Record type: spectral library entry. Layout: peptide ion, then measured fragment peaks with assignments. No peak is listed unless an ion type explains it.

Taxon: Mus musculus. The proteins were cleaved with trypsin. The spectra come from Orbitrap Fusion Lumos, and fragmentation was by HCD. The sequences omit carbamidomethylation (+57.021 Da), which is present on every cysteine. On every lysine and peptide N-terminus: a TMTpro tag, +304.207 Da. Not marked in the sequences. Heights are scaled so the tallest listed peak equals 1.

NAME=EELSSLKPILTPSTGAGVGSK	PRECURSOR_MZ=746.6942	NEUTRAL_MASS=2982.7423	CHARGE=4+
mass_to_charge:183.149 | rel_int:0.05 | ann:internal PI-CO
mass_to_charge:211.144 | rel_int:0.06 | ann:internal PI
mass_to_charge:305.215 | rel_int:0.08 | ann:intact tag
mass_to_charge:414.198 | rel_int:0.04 | ann:internal PSTGA
mass_to_charge:425.276 | rel_int:0.04 | ann:internal PILT
mass_to_charge:434.259 | rel_int:0.06 | ann:b1
mass_to_charge:451.320 | rel_int:0.48 | ann:y1
mass_to_charge:471.220 | rel_int:0.05 | ann:internal PSTGAG
mass_to_charge:538.353 | rel_int:0.21 | ann:y2
mass_to_charge:563.300 | rel_int:0.06 | ann:b2
mass_to_charge:577.364 | rel_int:0.06 | ann:y3-H2O
mass_to_charge:582.831 | rel_int:0.03 | ann:y10²⁺
mass_to_charge:595.374 | rel_int:0.69 | ann:y3
mass_to_charge:648.390 | rel_int:0.03 | ann:a3
mass_to_charge:676.384 | rel_int:0.05 | ann:b3
mass_to_charge:694.440 | rel_int:0.06 | ann:y4
mass_to_charge:698.421 | rel_int:1.00 | ann:b7²⁺
mass_to_charge:735.423 | rel_int:0.07 | ann:a4
mass_to_charge:751.464 | rel_int:0.11 | ann:y5
mass_to_charge:763.419 | rel_int:0.04 | ann:b4
mass_to_charge:803.490 | rel_int:0.22 | ann:b9²⁺
mass_to_charge:832.437 | rel_int:0.03 | ann:b5-H2O
mass_to_charge:850.451 | rel_int:0.04 | ann:b5
mass_to_charge:860.032 | rel_int:0.23 | ann:b10²⁺
mass_to_charge:879.522 | rel_int:0.05 | ann:y7
mass_to_charge:901.557 | rel_int:0.07 | ann:b11-H2O²⁺
mass_to_charge:902.053 | rel_int:0.09 | ann:b11-H2O²⁺ iso1
mass_to_charge:910.556 | rel_int:0.35 | ann:b11²⁺
mass_to_charge:963.537 | rel_int:0.03 | ann:b6
mass_to_charge:1145.661 | rel_int:0.05 | ann:b17²⁺
Confidence in the match: 99%

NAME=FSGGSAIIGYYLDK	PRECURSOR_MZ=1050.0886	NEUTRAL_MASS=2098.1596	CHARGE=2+
mass_to_charge:120.081 | rel_int:0.30 | ann:imm. F
mass_to_charge:136.076 | rel_int:0.21 | ann:imm. Y
mass_to_charge:305.214 | rel_int:0.68 | ann:intact tag
mass_to_charge:424.288 | rel_int:0.30 | ann:a1
mass_to_charge:451.320 | rel_int:0.98 | ann:y1
mass_to_charge:452.283 | rel_int:0.62 | ann:b1
mass_to_charge:539.315 | rel_int:0.24 | ann:b2
mass_to_charge:566.349 | rel_int:0.34 | ann:y2
mass_to_charge:596.339 | rel_int:0.07 | ann:b3
mass_to_charge:653.359 | rel_int:0.16 | ann:b4
mass_to_charge:679.433 | rel_int:0.22 | ann:y3
mass_to_charge:712.397 | rel_int:0.10 | ann:a5
mass_to_charge:722.380 | rel_int:0.07 | ann:b5-H2O
mass_to_charge:740.393 | rel_int:0.42 | ann:b5
mass_to_charge:783.436 | rel_int:0.14 | ann:a6
mass_to_charge:793.420 | rel_int:0.12 | ann:b6-H2O
mass_to_charge:811.427 | rel_int:0.99 | ann:b6
mass_to_charge:842.495 | rel_int:0.33 | ann:y4
mass_to_charge:896.518 | rel_int:0.17 | ann:a7
mass_to_charge:924.511 | rel_int:1.00 | ann:b7
mass_to_charge:1005.560 | rel_int:0.15 | ann:y5
mass_to_charge:1037.594 | rel_int:0.43 | ann:b8
mass_to_charge:1062.577 | rel_int:0.57 | ann:y6
mass_to_charge:1094.617 | rel_int:0.19 | ann:b9
mass_to_charge:1175.667 | rel_int:0.25 | ann:y7
mass_to_charge:1229.683 | rel_int:0.15 | ann:a10
mass_to_charge:1257.678 | rel_int:0.20 | ann:b10
mass_to_charge:1420.755 | rel_int:0.07 | ann:b11
mass_to_charge:1648.860 | rel_int:0.07 | ann:b13
Confidence in the match: 99%

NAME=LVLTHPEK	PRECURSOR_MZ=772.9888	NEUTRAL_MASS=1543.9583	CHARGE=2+
mass_to_charge:110.071 | rel_int:0.03 | ann:imm. H
mass_to_charge:305.215 | rel_int:0.13 | ann:intact tag
mass_to_charge:390.305 | rel_int:0.11 | ann:a1
mass_to_charge:418.299 | rel_int:0.31 | ann:b1
mass_to_charge:451.321 | rel_int:0.17 | ann:y1
mass_to_charge:517.367 | rel_int:0.28 | ann:b2
mass_to_charge:564.344 | rel_int:0.03 | ann:y7²⁺
mass_to_charge:580.365 | rel_int:0.04 | ann:y2
mass_to_charge:630.452 | rel_int:0.22 | ann:b3
mass_to_charge:677.417 | rel_int:1.00 | ann:y3
mass_to_charge:713.490 | rel_int:0.08 | ann:b4-H2O
mass_to_charge:731.499 | rel_int:0.27 | ann:b4
mass_to_charge:763.988 | rel_int:0.04 | ann:p-H2O²⁺
mass_to_charge:796.466 | rel_int:0.08 | ann:y4-H2O
mass_to_charge:814.475 | rel_int:0.12 | ann:y4
mass_to_charge:840.566 | rel_int:0.09 | ann:a5
mass_to_charge:850.546 | rel_int:0.09 | ann:b5-H2O
mass_to_charge:868.556 | rel_int:0.20 | ann:b5
mass_to_charge:915.520 | rel_int:0.10 | ann:y5
mass_to_charge:1028.610 | rel_int:0.07 | ann:y6
mass_to_charge:1094.656 | rel_int:0.06 | ann:b7
mass_to_charge:1127.676 | rel_int:0.08 | ann:y7
Confidence in the match: 99%

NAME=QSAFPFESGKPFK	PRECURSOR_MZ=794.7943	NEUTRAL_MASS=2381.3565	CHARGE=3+
mass_to_charge:120.081 | rel_int:0.19 | ann:imm. F
mass_to_charge:305.214 | rel_int:0.50 | ann:intact tag
mass_to_charge:374.170 | rel_int:0.07 | ann:internal PFE
mass_to_charge:405.279 | rel_int:0.09 | ann:a1
mass_to_charge:433.273 | rel_int:0.47 | ann:b1
mass_to_charge:451.320 | rel_int:0.64 | ann:y1
mass_to_charge:520.305 | rel_int:0.25 | ann:b2
mass_to_charge:563.347 | rel_int:0.15 | ann:a3
mass_to_charge:573.332 | rel_int:0.09 | ann:b3-H2O
mass_to_charge:577.364 | rel_int:0.08 | ann:internal SGK
mass_to_charge:591.344 | rel_int:0.61 | ann:b3
mass_to_charge:598.388 | rel_int:0.06 | ann:y2
mass_to_charge:636.404 | rel_int:0.08 | ann:y6²⁺
mass_to_charge:695.442 | rel_int:1.00 | ann:y3
mass_to_charge:710.417 | rel_int:0.24 | ann:a4
mass_to_charge:738.411 | rel_int:0.71 | ann:b4
mass_to_charge:822.985 | rel_int:0.16 | ann:y9²⁺
mass_to_charge:844.470 | rel_int:0.12 | ann:b10²⁺
mass_to_charge:844.968 | rel_int:0.18 | ann:b10²⁺ iso1
mass_to_charge:950.532 | rel_int:0.23 | ann:internal PFESGK
mass_to_charge:1111.570 | rel_int:0.09 | ann:b7
mass_to_charge:1644.965 | rel_int:0.06 | ann:y9
Confidence in the match: 99%